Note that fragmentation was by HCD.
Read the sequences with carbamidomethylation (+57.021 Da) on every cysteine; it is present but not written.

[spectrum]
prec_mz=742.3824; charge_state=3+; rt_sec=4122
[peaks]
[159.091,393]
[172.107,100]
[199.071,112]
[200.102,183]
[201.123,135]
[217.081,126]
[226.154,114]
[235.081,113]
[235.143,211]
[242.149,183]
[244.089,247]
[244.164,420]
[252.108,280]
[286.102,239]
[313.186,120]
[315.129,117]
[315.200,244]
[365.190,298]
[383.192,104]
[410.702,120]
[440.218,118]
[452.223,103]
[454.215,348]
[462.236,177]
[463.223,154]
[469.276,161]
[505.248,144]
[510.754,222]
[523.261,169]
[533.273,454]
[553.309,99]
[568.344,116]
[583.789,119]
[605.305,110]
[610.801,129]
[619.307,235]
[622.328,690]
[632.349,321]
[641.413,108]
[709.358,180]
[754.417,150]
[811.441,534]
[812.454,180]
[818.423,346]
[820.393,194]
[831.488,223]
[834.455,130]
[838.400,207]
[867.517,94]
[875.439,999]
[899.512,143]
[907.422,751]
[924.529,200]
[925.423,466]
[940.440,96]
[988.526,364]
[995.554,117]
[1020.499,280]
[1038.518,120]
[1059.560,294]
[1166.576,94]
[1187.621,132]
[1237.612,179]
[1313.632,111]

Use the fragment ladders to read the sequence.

The precursor's neutral mass is 2224.125 Da, given m/z 742.3824 and charge 3+.

y ladder (C-terminus first), start = water + proton (19.018):
y2 244.164: +225.146 = perhaps K + P (order unknown)
y3 315.200: +71.036 = A
y4 462.236: +147.036 = M(+15.99)
y5 533.273: +71.037 = A
y7 818.423: +285.150 = perhaps E + R, or V + W (order unknown)
y8 875.439: +57.016 = G
y9 988.526: +113.087 = L/I
y10 1059.560: +71.034 = A
y11 1187.621: +128.061 = Q
From the last y ion to the whole peptide (MH+): 1037.51 = an unresolved gap

b ladder from the N-terminus, baseline proton = 1.007:
b2 252.108: +251.101 = perhaps H + N (order unknown)
b3 365.190: +113.082 = L/I
b4 452.223: +87.033 = S
b5 523.261: +71.038 = A
b6 622.328: +99.067 = V
b7 709.358: +87.030 = S
b8 838.400: +129.042 = E
b9 925.423: +87.023 = S
b10 1038.518: +113.095 = L/I
b11 1166.576: +128.058 = Q
b12 1237.612: +71.036 = A

The steps fix {251.101}LSAVSESLQALG{285.150}AM(+15.99)A{225.146}, where a mass stands for residues that they leave open. Mass does not tell L from I, so L stands for either.

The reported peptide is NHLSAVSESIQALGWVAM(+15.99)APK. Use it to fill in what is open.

NH weighs 251.102, for the gap of 251.101.
WV weighs 285.148, for the gap of 285.150.
PK weighs 225.148, for the gap of 225.146.
Calculated mass 2224.131 Da; observed 2224.125 Da.

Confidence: 99%
Marked peaks:
244.164,y(2)
315.200,y(3)
462.236,y(4)
533.273,y(5)
818.423,y(7)
875.439,y(8)
988.526,y(9)
1059.560,y(10)
1187.621,y(11)
252.108,b(2)
365.190,b(3)
452.223,b(4)
523.261,b(5)
622.328,b(6)
709.358,b(7)
838.400,b(8)
925.423,b(9)
463.223,b(9) 2+
1038.518,b(10)
1166.576,b(11)
583.789,b(11) 2+
1237.612,b(12)
619.307,b(12) 2+
226.154,y(2)-H2O
469.276,y(5)-CH4SO
568.344,y(6)-CH4SO
754.417,y(7)-CH4SO
811.441,y(8)-CH4SO
924.529,y(9)-CH4SO
235.081,b(2)-NH3
505.248,b(5)-H2O
605.305,b(6)-NH3
820.393,b(8)-H2O
410.702,b(8)-H2O 2+
907.422,b(9)-H2O
454.215,b(9)-H2O 2+
1020.499,b(10)-H2O
510.754,b(10)-H2O 2+
610.801,b(12)-NH3 2+
172.107,int QA-CO
199.071,int SE-H2O
200.102,int QA
201.123,int LS
217.081,int SE
242.149,int IQ
313.186,int IQA
159.091,imm. W